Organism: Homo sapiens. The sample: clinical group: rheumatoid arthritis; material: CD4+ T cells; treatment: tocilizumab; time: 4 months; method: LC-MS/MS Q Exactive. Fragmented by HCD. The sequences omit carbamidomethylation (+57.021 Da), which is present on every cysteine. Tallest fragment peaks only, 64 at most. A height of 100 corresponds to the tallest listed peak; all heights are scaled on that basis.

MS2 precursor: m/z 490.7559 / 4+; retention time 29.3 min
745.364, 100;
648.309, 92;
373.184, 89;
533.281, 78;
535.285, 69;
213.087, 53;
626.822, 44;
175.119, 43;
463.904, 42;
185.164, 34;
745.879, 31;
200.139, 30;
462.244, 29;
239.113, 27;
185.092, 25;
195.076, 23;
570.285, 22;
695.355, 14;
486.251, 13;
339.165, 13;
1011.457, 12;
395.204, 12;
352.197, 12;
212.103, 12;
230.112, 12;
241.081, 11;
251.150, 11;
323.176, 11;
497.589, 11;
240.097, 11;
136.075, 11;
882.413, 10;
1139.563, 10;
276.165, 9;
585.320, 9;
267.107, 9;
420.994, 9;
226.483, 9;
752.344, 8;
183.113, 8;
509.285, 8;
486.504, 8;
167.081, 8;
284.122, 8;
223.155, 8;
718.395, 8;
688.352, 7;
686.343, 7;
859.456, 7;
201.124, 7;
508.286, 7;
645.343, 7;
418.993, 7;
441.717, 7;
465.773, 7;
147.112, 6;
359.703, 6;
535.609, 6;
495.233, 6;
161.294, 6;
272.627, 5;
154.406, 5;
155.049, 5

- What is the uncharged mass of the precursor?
  Applying (m/z − 1.00728) × 4 yields 1958.994 Da.

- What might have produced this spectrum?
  {"QEVLTHLKEHPDAWTR": 0.99}

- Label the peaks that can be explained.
  y1	175.119
y2	276.165
y3	462.244
y4	533.281
y5	648.309
y6	745.364
y6++	373.184
y7	882.413
y7++	441.717
y8	1011.457
y9	1139.563
y9++	570.285
y10++	626.822
y11++	695.355
y11+++	463.904
y12++	745.879
y12+++	497.589
y13+++	535.285
y11-H2O++	686.343
b2-H2O	240.097
b2-NH3	241.081
b3-H2O	339.165
a2	230.112
precursor-H2O++++	486.251
precursor-NH3++++	486.504
int. PD-CO	185.092
int. PD	213.087
int. HL-CO	223.155
int. TH	239.113
int. HL	251.150
int. EH	267.107
int. PDA	284.122
int. LTH	352.197
int. KEH	395.204
int. HLKE	508.286

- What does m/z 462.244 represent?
  m/z 462.244 represents y3, namely the last 3 residues (WTR), charge 1+.